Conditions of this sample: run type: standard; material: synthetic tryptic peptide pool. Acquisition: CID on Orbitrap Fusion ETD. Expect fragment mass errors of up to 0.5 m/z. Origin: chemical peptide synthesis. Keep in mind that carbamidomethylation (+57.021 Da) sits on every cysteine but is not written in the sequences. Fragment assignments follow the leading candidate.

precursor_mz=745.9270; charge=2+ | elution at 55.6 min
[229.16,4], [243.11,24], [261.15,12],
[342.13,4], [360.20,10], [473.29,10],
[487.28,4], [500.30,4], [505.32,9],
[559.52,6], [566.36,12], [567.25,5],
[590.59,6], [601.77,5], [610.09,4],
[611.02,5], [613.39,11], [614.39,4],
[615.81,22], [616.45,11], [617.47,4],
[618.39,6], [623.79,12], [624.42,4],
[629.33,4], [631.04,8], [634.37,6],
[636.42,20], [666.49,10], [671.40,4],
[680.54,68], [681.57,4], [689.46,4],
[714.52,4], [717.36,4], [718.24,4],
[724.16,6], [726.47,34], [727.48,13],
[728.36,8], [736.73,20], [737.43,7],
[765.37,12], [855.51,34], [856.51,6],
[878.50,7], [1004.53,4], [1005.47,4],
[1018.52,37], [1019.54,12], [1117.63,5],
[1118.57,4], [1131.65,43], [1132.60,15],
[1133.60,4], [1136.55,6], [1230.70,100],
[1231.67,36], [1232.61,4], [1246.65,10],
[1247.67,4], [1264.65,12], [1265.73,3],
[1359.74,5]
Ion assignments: 243.11 = y2-H2O; 261.15 = y2; 342.13 = y3-H2O; 360.20 = y3; 473.29 = y4; 566.36 = b9^2+; 613.39 = b5; 614.39 = b5 iso1; 615.81 = b10^2+; 618.39 = y5-H2O; 623.79 = y10-H2O^2+; 636.42 = y5; 680.54 = b11^2+ or y11-H2O^2+; 689.46 = y11^2+; 726.47 = b6; 727.48 = b6 iso1; 736.73 = parent-H2O^2+; 765.37 = y6; 855.51 = b7; 856.51 = b7 iso1; 878.50 = y7; 1018.52 = b8; 1019.54 = b8 iso1; 1131.65 = b9; 1132.60 = b9 iso1; 1136.55 = y9; 1230.70 = b10; 1231.67 = b10 iso1; 1246.65 = y10-H2O; 1264.65 = y10; 1265.73 = y10 iso1
Best candidate: IIKEEIEYLVEL
Confidence in the match: 99%
Other candidates: none
Modifications: none
Calculated monoisotopic mass: 1489.8280 Da
Error: +7.7 ppm
Matched intensity: 78%
Bonds covered: 9 of 11
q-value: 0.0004